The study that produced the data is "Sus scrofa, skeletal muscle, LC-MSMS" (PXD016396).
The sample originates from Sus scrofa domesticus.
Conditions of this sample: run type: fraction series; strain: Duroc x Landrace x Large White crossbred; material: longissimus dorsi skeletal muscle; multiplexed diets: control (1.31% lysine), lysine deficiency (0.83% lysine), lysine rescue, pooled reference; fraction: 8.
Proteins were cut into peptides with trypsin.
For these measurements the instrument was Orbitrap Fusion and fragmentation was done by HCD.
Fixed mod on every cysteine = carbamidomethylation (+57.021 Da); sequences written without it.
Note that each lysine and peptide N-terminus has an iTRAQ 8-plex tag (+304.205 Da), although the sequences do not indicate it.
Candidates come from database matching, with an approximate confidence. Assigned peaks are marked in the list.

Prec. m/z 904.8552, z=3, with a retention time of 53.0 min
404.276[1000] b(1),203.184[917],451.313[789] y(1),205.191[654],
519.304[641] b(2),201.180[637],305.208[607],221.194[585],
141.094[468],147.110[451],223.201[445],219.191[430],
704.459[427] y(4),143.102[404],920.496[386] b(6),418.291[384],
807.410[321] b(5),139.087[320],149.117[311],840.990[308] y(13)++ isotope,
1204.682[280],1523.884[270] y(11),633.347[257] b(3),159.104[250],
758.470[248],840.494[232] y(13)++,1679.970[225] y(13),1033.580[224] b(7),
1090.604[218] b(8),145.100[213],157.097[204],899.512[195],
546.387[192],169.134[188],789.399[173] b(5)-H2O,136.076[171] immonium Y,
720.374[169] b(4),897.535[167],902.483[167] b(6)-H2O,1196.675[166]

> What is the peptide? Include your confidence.
VN[+0.9840]NSSLIGVGYTQTLRPGVK, probability 95%

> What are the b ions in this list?
b1, b2, b3, b4, b5, b6, b7 and b8.

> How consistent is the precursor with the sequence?
Expected m/z 904.8550; deviation +0.2 ppm.

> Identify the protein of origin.
Non-selective voltage-gated ion channel VDAC2 (VDAC2, Q9MZ15), residues 248 to 267; number of other genes with the same peptide: 1.